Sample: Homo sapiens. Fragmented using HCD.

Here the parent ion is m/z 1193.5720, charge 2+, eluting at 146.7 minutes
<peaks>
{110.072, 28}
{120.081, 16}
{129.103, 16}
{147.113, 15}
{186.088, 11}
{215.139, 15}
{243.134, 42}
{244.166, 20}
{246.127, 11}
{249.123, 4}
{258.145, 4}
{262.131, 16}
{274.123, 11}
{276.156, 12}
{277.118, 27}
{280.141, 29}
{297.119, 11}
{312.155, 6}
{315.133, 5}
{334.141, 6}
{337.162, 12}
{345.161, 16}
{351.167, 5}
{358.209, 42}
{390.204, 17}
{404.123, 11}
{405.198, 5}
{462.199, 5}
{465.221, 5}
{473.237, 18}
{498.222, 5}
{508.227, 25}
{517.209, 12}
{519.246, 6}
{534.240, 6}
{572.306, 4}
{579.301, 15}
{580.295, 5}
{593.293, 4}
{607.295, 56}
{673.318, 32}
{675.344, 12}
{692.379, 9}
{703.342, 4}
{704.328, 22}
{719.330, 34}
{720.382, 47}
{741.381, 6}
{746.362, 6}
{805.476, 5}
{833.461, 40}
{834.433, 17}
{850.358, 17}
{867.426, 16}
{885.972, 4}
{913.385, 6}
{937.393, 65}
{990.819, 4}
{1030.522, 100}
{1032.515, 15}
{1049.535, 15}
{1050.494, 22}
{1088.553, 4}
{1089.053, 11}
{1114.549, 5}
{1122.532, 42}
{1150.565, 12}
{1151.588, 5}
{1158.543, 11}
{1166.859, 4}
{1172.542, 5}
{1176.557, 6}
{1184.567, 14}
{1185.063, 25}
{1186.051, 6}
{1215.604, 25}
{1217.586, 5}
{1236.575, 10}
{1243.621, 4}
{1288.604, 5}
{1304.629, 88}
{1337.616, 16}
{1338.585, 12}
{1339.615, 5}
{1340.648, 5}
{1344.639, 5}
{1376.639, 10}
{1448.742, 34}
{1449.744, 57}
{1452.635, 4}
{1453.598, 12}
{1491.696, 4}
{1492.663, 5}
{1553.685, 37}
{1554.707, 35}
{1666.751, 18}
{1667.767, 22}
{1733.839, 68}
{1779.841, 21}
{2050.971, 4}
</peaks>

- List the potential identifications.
  1. AAHGGNVLITDTWISMGQEEEK [very strong, 99%]

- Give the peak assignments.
  y8	937.393
b14	1449.744
b7	607.295
b8	720.382
y20++	1122.532
b9	833.461
y13	1553.685
y6	719.330
b3	280.141
immonium H	110.072
precursor-NH3++	1185.063
b6	508.227
y9	1050.494
y14 M+1	1667.767
y15	1779.841
y14	1666.751
y7	850.358
y11	1337.616
y1-H2O	129.103
b3-H2O	262.131
IT internal	215.139
b11-NH3	1032.515
b11	1049.535
a7	579.301
y1	147.113
precursor-H2O++	1184.567
y4-NH3	517.209
y2	276.156
b12	1150.565
b4	337.162
GQ internal	186.088
GQE-H2O internal	297.119
y10	1236.575
y4	534.240
GQE internal	315.133
y3	405.198
b8-NH3	703.342
y12	1452.635
y2-H2O	258.145

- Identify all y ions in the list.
  y1, y2, y3, y4, y6, y7, y8, y9, y10, y11, y12, y13, y14, y15 and y20.